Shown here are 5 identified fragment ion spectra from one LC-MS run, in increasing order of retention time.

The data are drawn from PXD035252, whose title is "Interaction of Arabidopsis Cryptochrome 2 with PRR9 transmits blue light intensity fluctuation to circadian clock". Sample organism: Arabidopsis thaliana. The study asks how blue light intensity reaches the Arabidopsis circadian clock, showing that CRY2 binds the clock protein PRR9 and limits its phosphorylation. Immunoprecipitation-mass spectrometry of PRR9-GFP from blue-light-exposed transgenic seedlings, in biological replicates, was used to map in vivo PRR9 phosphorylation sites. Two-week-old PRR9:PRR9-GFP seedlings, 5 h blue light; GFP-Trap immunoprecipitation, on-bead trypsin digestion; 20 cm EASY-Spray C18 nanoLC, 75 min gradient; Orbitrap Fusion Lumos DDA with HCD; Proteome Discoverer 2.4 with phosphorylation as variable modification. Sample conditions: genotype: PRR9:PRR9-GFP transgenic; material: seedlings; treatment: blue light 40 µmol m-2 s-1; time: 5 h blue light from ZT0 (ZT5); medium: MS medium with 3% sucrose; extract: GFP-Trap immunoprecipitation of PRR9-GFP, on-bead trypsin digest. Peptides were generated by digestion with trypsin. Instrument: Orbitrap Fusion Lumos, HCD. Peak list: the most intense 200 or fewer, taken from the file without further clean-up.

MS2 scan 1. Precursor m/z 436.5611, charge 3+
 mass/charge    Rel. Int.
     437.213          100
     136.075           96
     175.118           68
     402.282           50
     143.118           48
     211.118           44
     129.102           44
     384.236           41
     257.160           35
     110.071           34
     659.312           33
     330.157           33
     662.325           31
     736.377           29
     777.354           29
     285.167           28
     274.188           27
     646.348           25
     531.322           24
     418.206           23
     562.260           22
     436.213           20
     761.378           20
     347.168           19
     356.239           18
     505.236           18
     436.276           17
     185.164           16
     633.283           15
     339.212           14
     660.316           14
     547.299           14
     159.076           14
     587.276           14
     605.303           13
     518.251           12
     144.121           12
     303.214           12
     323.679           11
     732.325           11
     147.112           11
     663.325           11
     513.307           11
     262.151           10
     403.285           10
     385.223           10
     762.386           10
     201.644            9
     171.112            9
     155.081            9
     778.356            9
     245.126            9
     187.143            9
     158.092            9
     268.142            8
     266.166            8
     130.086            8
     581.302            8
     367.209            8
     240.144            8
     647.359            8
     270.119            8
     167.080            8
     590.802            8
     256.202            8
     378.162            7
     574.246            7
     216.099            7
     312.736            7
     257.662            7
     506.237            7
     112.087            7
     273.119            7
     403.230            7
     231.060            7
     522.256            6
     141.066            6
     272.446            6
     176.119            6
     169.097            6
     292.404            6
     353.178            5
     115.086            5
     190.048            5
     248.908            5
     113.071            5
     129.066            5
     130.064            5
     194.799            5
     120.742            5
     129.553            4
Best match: (cam)-ARVYDDEVRK, probable, 85%
PTMs: carbamidomethylation on the N-terminus
Theoretical neutral mass: 1306.6630 Da
Intensity explained: 39%
Bonds covered: 9 of 9
Peak annotations: 112.087 (imm. R-NH3) | 129.066 (b(1)) | 129.102 (y(1)-H2O) | 130.086 (y(1)-NH3) | 136.075 (imm. Y) | 147.112 (y(1)) | 201.644 (y(3)++) | 257.160 (y(4)-H2O++) | 257.662 (y(4)-H2O++ iso1) | 266.166 (y(4)++) | 268.142 (b(2)-NH3) | 285.167 (b(2)) | 303.214 (y(2)) | 323.679 (y(5)++) | 356.239 (a(3)) | 367.209 (b(3)-NH3) | 384.236 (b(3)) | 402.282 (y(3)) | 403.285 (y(3) iso1) | 531.322 (y(4)) | 547.299 (b(4)) | 581.302 (y(9)-H2O++) | 646.348 (y(5)) | 662.325 (b(5)) | 663.325 (b(5) iso1) | 761.378 (y(6)) | 762.386 (y(6) iso1) | 777.354 (b(6)) | 778.356 (b(6) iso1)

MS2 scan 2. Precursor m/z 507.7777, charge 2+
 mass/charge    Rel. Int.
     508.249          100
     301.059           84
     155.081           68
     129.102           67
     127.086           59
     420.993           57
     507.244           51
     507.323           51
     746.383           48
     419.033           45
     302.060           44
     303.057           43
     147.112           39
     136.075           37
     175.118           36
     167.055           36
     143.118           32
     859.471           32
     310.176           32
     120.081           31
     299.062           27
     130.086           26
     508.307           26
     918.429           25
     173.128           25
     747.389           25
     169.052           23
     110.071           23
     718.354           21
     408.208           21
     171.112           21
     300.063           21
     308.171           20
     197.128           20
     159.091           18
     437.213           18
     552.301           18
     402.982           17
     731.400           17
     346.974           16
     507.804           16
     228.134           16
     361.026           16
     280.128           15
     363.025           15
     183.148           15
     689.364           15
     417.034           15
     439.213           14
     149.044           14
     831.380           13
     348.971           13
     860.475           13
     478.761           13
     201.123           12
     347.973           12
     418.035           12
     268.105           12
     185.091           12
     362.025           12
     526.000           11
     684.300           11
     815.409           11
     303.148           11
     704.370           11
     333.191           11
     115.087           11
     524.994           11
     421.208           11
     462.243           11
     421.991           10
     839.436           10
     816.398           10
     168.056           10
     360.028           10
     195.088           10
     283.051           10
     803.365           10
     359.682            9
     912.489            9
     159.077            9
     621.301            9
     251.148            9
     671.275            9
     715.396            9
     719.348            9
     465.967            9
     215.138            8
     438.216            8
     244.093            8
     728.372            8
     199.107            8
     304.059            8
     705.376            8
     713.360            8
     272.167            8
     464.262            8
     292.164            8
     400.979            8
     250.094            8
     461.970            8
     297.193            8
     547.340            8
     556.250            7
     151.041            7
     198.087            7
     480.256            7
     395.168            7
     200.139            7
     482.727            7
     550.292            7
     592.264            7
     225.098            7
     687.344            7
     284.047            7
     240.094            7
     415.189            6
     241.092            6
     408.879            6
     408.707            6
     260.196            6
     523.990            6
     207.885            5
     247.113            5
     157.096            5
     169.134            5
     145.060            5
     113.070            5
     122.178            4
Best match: GPLGHIEYK with an M+1 precursor, secure, 99%
PTMs: none
Theoretical neutral mass: 1012.5342 Da
Intensity explained: 28%
Bonds covered: 8 of 8
Peak annotations: 110.071 (imm. H) | 127.086 (a(2)) | 129.102 (y(1)-H2O) | 130.086 (y(1)-NH3) | 136.075 (imm. Y) | 147.112 (y(1)) | 155.081 (b(2)) | 292.164 (y(2)-H2O) | 308.171 (int(LGH)) | 310.176 (y(2)) | 421.208 (y(3)-H2O) | 437.213 (int(GHIE)) | 438.216 (int(GHIE) iso1) | 439.213 (y(3)) | 462.243 (b(5)) | 478.761 (y(8)++) | 552.301 (y(4)) | 689.364 (y(5)) | 704.370 (b(7)) | 705.376 (b(7) iso1) | 728.372 (y(6)-H2O) | 746.383 (y(6)) | 747.389 (y(6) iso1) | 859.471 (y(7)) | 860.475 (y(7) iso1)

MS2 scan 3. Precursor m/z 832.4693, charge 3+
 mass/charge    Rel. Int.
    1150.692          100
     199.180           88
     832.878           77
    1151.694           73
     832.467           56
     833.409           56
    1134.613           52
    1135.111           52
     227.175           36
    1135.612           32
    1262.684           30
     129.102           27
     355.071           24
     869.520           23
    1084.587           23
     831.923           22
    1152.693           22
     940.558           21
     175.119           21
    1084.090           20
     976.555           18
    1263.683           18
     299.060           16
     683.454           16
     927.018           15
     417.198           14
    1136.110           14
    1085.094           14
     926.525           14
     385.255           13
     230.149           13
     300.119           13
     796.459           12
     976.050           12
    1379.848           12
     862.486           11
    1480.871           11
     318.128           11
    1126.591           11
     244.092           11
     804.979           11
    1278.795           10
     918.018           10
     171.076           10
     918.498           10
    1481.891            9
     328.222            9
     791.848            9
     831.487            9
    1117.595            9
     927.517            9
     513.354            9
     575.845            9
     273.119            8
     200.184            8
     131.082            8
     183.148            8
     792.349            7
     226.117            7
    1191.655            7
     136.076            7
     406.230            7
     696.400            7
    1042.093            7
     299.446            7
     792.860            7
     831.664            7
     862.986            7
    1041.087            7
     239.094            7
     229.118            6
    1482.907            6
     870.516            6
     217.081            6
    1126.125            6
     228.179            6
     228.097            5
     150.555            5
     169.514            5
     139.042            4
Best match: LITSEVQDQTTKPIAGEGLKPIR with an M+1 precursor, secure, 99%
PTMs: none
Theoretical neutral mass: 2493.3803 Da
Intensity explained: 60%
Bonds covered: 16 of 22
Organism: Arabidopsis thaliana
Peak annotations: 175.119 (y(1)) | 199.180 (a(2)) | 200.184 (a(2) iso1) | 217.081 (int(SE)) | 227.175 (b(2)) | 228.179 (b(2) iso1) | 229.118 (int(EV)) | 230.149 (int(TK)) | 244.092 (int(QD)) | 300.119 (int(TSE-H2O)) | 318.128 (int(TSE)) | 328.222 (b(3)) | 385.255 (y(3)) | 417.198 (int(TSEV)) | 513.354 (y(4)) | 575.845 (y(11)++) | 683.454 (y(6)) | 796.459 (y(15)-NH3++) | 804.979 (y(15)++) | 862.486 (y(16)++) | 862.986 (y(16)++ iso1) | 869.520 (y(8)) | 870.516 (y(8) iso1) | 926.525 (y(17)++) | 940.558 (y(9)) | 976.050 (y(18)++) | 976.555 (y(18)++ iso1) | 1084.090 (y(20)++) | 1084.587 (y(20)++ iso1) | 1085.094 (y(20)++ iso2) | 1134.613 (y(21)++) | 1135.111 (y(21)++ iso1) | 1135.612 (y(21)++ iso2) | 1136.110 (y(21)++ iso3) | 1150.692 (y(11)) | 1151.694 (y(11) iso1) | 1152.693 (y(11) iso2) | 1278.795 (y(12)) | 1379.848 (y(13)) | 1480.871 (y(14))

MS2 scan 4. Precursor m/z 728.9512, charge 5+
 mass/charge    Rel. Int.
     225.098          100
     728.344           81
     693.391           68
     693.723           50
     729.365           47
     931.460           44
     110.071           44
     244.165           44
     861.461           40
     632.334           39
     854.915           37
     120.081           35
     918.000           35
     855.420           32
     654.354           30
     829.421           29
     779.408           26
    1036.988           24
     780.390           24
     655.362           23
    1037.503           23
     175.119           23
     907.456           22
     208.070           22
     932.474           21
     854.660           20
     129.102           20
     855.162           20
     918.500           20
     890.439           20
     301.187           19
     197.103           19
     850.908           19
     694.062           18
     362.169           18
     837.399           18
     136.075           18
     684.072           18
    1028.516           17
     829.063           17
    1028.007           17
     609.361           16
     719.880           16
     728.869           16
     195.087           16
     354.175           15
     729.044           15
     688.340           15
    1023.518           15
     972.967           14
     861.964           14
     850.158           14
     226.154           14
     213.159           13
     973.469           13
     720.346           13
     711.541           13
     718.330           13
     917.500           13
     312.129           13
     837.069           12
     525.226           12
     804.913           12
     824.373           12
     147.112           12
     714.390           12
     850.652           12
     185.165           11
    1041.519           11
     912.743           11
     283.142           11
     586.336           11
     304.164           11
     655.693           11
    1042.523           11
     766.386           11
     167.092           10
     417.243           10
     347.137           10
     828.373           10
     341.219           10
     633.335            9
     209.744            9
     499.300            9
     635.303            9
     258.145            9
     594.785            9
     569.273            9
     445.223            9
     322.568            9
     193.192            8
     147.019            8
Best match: SHSSAGFRPLDFHQQQQRPHFEDQFSQLER with an M+1 precursor, probable, 90%
PTMs: none
Theoretical neutral mass: 3638.7152 Da
Intensity explained: 28%
Bonds covered: 13 of 29
Peak annotations: 110.071 (imm. H) | 120.081 (imm. F) | 175.119 (y(1)) | 197.103 (a(2)) | 225.098 (b(2)) | 304.164 (y(2)) | 312.129 (b(3)) | 417.243 (y(3)) | 445.223 (y(7)-H2O++) | 569.273 (b(11)-H2O++) | 632.334 (y(5)) | 633.335 (y(5) iso1) | 718.330 (y(11)++) | 720.346 (b(13)++) | 779.408 (y(6)) | 829.063 (y(19)+++) | 890.439 (y(7)-NH3) | 907.456 (y(7)) | 972.967 (y(15)++) | 973.469 (y(15)++ iso1) | 1028.007 (y(16)-H2O++) | 1028.516 (y(16)-H2O++ iso1) | 1036.988 (y(16)++)

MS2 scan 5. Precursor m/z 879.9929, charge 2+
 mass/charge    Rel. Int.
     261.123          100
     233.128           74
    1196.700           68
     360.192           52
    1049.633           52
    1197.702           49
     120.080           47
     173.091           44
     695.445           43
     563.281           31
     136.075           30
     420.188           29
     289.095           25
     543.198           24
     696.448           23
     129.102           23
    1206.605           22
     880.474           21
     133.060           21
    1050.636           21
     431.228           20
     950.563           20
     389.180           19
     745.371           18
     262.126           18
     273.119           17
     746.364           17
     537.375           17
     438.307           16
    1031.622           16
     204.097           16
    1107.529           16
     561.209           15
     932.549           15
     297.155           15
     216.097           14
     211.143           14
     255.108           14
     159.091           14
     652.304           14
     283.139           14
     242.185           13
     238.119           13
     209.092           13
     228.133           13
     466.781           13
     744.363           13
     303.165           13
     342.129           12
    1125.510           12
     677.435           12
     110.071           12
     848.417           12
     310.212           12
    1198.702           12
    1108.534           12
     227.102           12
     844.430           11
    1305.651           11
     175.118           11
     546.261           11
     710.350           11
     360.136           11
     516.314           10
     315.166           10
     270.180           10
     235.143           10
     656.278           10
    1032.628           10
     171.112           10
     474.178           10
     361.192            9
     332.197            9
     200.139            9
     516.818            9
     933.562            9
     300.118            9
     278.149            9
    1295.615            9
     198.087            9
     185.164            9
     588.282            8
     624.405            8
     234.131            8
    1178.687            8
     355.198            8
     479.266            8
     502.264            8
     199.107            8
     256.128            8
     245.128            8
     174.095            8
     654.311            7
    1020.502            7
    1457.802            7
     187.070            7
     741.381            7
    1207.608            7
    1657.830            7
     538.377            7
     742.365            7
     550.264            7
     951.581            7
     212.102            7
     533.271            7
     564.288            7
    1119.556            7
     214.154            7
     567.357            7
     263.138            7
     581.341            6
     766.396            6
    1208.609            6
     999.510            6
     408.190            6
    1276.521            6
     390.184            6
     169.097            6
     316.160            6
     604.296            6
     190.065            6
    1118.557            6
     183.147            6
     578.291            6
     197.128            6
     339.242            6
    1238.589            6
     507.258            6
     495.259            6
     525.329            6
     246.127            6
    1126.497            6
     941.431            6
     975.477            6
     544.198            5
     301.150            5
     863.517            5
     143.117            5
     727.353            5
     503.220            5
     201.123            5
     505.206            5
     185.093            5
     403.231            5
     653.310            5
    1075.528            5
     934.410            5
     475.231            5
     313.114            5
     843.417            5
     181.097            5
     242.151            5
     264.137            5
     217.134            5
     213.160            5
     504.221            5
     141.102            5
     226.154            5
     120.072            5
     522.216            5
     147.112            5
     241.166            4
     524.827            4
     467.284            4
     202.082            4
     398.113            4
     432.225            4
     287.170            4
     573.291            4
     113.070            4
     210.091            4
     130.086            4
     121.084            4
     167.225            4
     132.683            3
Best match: KPIVVSAPASVFPYVAN, secure, 99%
PTMs: none
Theoretical neutral mass: 1757.9716 Da
Intensity explained: 37%
Bonds covered: 12 of 16
Specificity: one end was not made by the enzyme
Peak annotations: 120.080 (imm. F) | 121.084 (imm. F iso1) | 133.060 (y(1)) | 136.075 (imm. Y) | 187.070 (y(2)-NH3) | 204.097 (y(2)) | 226.154 (b(2)) | 238.119 (int(SAP-H2O)) | 256.128 (int(SAP)) | 303.165 (y(3)) | 310.212 (int(PIV)) | 339.242 (b(3)) | 355.198 (int(VSAP)) | 360.192 (int(PYV)) | 361.192 (int(PYV) iso1) | 408.190 (int(FPY)) | 431.228 (int(SVFP)) | 438.307 (b(4)) | 466.781 (b(10)-H2O++) | 467.284 (b(10)-H2O++ iso1) | 502.264 (int(PASVF)) | 507.258 (int(VFPY)) | 516.314 (b(11)-H2O++) | 516.818 (b(11)-H2O++ iso1) | 537.375 (b(5)) | 538.377 (b(5) iso1) | 563.281 (y(5)) | 564.288 (y(5) iso1) | 624.405 (b(6)) | 677.435 (b(7)-H2O) | 695.445 (b(7)) | 696.448 (b(7) iso1) | 710.350 (y(6)) | 932.549 (b(10)-H2O) | 950.563 (b(10)) | 1031.622 (b(11)-H2O) | 1032.628 (b(11)-H2O iso1) | 1049.633 (b(11)) | 1050.636 (b(11) iso1) | 1118.557 (y(11)-NH3) | 1119.556 (y(11)-NH3 iso1) | 1178.687 (b(12)-H2O) | 1196.700 (b(12)) | 1197.702 (b(12) iso1) | 1198.702 (b(12) iso2)